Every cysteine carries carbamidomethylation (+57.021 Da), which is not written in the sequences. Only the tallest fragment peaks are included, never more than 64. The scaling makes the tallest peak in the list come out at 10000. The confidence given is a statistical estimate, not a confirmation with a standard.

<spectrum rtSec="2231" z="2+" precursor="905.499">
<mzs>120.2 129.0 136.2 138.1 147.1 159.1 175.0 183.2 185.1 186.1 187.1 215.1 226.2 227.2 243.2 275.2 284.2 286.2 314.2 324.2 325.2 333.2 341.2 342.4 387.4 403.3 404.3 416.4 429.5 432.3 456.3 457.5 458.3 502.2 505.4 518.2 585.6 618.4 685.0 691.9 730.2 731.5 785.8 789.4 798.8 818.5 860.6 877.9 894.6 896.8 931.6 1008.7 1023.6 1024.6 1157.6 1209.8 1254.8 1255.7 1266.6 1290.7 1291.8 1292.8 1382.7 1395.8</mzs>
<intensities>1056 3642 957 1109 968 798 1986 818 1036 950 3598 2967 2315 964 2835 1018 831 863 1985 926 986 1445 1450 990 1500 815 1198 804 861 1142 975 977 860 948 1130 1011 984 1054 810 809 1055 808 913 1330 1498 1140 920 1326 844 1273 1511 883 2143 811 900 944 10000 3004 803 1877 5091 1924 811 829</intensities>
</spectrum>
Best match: DVVNKPLLISCLAPDR 0.99
Intensity explained: 37%
Bonds covered: 10 of 15
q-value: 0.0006
Stretches of unproven order: D1-V2, S10-L12, P14-D15
Interpreted peaks:
y1 175.0
a2 187.1
b2 215.1
a3 286.2
b3 314.2
y3 387.4
y4 458.3
y12²⁺ 691.9
y14²⁺ 798.8
y7 818.5
p-H2O²⁺ 896.8
y8 931.6
y10 1157.6
y11 1254.8
y11 isotope 1255.7
y12 1382.7

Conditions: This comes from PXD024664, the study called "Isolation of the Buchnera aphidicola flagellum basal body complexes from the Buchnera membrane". Species sampled: Buchnera aphidicola str. APS (Acyrthosiphon pisum). Buchnera cells isolated from pea aphids, lysed (lysozyme, EDTA, Triton, DNase), pH 10, 5000g spins, 30,000g pellet in TET buffer; SDS-PAGE bands excised; C18 nanoLC-MS/MS on Orbitrap Fusion, HCD; SEQUEST/Proteome Discoverer. Sample conditions: strain: APS (symbiont of Acyrthosiphon pisum); material: Buchnera cells isolated from pea aphids; host: Acyrthosiphon pisum line LSR1, 4th instar. Digestion was done with trypsin. Acquired on Orbitrap Fusion. Low-resolution MS/MS; allow 0.5 m/z on fragment masses.